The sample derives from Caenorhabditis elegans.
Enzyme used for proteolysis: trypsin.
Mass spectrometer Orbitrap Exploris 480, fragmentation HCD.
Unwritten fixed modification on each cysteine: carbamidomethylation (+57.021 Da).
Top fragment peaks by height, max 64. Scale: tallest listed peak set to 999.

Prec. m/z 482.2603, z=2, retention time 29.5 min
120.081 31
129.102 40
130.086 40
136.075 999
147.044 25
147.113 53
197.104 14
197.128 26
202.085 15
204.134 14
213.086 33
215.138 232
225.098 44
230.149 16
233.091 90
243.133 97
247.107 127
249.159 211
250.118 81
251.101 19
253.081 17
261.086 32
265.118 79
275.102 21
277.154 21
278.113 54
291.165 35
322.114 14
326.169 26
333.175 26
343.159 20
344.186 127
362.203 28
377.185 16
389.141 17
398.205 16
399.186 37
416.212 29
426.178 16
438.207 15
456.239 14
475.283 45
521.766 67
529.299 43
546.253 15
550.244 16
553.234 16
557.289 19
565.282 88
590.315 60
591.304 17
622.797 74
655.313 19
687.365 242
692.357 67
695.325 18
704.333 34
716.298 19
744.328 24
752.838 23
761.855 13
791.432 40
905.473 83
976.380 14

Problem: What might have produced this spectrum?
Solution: YIPDLASGK (confidence 0.99)

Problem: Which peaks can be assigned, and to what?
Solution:
129.102  y1-H2O
130.086  y1-NH3
136.075  imm(Y)
147.113  y1
204.134  y2
213.086  int PD
249.159  a2
277.154  b2
291.165  y3
326.169  int IPD
344.186  y7++
362.203  y4
475.283  y5
590.315  y6
687.365  y7